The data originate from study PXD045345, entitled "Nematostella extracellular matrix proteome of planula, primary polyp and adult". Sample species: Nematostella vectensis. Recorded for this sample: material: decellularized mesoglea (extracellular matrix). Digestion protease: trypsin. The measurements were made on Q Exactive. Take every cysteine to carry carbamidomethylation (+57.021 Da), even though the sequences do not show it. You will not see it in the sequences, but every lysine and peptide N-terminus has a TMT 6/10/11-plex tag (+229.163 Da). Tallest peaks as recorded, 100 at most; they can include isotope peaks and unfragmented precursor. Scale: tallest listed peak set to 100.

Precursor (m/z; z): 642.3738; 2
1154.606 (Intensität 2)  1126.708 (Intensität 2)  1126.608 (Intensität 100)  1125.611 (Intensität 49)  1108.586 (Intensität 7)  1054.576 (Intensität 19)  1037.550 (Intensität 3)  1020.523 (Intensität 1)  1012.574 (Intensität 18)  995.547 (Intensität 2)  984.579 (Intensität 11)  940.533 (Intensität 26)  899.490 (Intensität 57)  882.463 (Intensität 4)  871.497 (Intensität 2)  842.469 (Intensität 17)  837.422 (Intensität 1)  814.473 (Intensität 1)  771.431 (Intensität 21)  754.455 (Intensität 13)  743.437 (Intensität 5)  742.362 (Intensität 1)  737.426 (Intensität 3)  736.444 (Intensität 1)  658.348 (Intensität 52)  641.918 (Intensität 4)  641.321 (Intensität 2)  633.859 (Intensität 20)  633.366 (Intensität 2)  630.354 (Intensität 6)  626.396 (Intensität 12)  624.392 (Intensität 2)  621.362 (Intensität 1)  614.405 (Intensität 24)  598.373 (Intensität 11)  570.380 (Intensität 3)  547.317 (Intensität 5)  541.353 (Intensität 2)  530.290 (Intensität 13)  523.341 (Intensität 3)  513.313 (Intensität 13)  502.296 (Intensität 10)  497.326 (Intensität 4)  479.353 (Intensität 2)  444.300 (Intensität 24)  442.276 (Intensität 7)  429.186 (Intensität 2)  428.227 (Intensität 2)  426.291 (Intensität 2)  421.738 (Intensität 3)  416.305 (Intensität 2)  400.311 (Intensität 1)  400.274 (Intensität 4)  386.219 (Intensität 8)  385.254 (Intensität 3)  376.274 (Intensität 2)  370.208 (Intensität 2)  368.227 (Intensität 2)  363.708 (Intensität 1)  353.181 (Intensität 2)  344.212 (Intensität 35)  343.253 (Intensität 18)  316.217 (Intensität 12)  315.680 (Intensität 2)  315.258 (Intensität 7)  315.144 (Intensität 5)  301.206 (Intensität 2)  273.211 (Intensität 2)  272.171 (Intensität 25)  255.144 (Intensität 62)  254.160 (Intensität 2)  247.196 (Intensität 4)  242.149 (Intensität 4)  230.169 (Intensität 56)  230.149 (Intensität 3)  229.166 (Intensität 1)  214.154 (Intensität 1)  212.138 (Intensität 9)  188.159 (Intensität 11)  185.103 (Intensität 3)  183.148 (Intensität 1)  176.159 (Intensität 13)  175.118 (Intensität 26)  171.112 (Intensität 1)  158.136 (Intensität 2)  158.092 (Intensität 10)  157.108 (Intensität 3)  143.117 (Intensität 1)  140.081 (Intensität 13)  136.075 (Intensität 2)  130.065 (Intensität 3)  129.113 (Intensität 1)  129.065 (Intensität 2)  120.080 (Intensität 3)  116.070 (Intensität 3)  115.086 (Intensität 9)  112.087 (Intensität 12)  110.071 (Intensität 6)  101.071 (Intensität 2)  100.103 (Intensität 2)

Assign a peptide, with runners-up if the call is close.
NWQIAGLPR
Estimated probability: 99%
Next best: -

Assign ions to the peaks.
101.071 imm. Q
112.087 imm. R-NH3
129.065 int. AG
129.113 imm. R
143.117 int. GL-CO
157.108 y1-H2O
158.092 y1-NH3
171.112 int. GL
175.118 y1
214.154 int. QI-CO
230.169 whole tag
242.149 int. QI
254.160 y2-H2O
255.144 y2-NH3
272.171 y2
315.144 int. WQ
316.217 a1
344.212 b1
368.227 y3-NH3
370.208 int. QIAG
385.254 y3
428.227 int. WQI
442.276 y4
502.296 a2
513.313 y5
530.290 b2
626.396 y6
630.354 a3
633.366 parent-H2O++
633.859 parent-NH3++
658.348 b3
737.426 y7-NH3
743.437 a4
754.455 y7
771.431 b4
814.473 a5
842.469 b5
871.497 a6
882.463 b6-NH3
899.490 b6
940.533 y8
984.579 a7
995.547 b7-NH3
1012.574 b7